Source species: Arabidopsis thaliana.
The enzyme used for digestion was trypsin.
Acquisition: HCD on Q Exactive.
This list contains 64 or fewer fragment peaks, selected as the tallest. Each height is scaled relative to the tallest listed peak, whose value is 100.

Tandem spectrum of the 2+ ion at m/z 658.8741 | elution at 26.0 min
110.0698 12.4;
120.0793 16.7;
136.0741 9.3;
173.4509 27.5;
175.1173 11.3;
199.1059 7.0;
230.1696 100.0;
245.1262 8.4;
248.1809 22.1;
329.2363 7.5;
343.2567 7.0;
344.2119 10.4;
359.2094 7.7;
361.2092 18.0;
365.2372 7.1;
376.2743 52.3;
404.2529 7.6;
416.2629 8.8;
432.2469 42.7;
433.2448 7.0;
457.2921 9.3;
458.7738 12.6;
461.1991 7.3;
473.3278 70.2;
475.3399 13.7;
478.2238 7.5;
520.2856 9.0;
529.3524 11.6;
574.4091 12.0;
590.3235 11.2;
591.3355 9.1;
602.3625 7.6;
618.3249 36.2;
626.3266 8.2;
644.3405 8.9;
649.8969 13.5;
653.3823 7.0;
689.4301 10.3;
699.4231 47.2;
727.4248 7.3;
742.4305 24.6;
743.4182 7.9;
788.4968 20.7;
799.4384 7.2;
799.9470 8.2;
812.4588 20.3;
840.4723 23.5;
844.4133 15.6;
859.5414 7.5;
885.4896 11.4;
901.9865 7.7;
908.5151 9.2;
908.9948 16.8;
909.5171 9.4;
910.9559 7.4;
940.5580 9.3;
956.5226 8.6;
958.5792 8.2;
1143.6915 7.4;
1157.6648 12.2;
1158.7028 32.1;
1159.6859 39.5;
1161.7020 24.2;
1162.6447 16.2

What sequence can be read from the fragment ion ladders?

At charge 2+, a precursor m/z of 658.8741 gives a neutral mass of 1315.734 Da.

y ladder (C-terminus first), start = water + proton (19.018):
y1 376.2743: +357.2565 = K(+229.16)
y2 473.3278: +97.0535 = P
y3 602.3625: +129.0347 = E
y4 699.4231: +97.0606 = P
y5 885.4896: +186.0665 = W
y6 956.5226: +71.0330 = A
Subtracting the last y ion from MH+: 360.22 = M with the terminal +229.16

b ions read from the N-terminal end; the starting point is a proton (1.007):
b1 361.2092: +360.2019 = M with the terminal +229.16
b2 432.2469: +71.0377 = A
b3 618.3249: +186.0780 = W
b5 844.4133: +226.0884 = a mass that would fit E + P
Last b ion to whole peptide (MH+, less water): 454.32 = a mass that would fit K(+229.16) + P

The assignment is (+229.16)-MAWPEPK(+229.16), and calculation gives its mass as 1315.736 Da.

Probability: 0.99
Peak annotations:
cleaved tag 230.17
b1 361.21
y1 376.27
a2 404.25
b2 432.25
y2 473.33
a3 590.32
y3 602.36
b3 618.32
y4 699.42
b5 844.41
y5 885.49
y6 956.52